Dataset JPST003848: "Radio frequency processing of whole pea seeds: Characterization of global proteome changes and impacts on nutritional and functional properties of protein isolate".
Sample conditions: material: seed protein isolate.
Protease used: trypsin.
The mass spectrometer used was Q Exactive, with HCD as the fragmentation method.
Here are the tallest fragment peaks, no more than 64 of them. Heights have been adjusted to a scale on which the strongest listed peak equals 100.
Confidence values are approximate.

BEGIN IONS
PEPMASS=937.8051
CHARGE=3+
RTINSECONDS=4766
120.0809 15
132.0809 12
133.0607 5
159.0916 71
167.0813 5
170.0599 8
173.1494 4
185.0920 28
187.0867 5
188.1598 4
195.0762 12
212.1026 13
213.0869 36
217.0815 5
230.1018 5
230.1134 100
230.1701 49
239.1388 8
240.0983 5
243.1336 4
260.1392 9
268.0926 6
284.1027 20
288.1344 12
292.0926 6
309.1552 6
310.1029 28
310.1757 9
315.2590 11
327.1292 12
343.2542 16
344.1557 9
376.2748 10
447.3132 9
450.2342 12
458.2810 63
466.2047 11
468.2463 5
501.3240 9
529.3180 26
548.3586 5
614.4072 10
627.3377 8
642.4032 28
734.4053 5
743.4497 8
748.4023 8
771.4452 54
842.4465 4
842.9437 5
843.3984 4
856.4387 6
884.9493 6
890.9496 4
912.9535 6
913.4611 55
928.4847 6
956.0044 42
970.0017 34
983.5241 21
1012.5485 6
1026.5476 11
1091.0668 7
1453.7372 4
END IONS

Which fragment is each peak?
y1 at 133.0607, y2 at 230.1134, y3 at 344.1557, b1 at 343.2542, b2 at 458.2810, b3 at 529.3180, b4 at 642.4032, b5 at 771.4452, b7 at 983.5241, b9 2+ at 627.3377, b11 2+ at 748.4023, b13 2+ at 856.4387, b14 2+ at 884.9493, b15 2+ at 913.4611, b16 2+ at 970.0017, b17 2+ at 1026.5476, b18 2+ at 1091.0668, y2-H2O at 212.1026, y2-NH3 at 213.0869, y3-NH3 at 327.1292, a1 at 315.2590, a3 at 501.3240, a4 at 614.4072, a5 at 743.4497, int. ES at 217.0815, int. LE at 243.1336, int. TW-CO at 260.1392, int. TW at 288.1344, immonium W at 159.0916, whole tag at 230.1701

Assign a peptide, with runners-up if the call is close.
[TMT6plex]-LDALEPDNRIESEGGLIETWNPN
ID confidence: very strong, 99%

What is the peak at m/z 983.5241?
At m/z 983.5241 the ion is b7, which denotes the first 7 residues (LDALEPD), charge 1+.

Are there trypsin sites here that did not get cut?
1 in total, after R9.

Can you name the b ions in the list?
b1, b2, b3, b4, b5, b7, b9, b11, b13, b14, b15, b16, b17 and b18.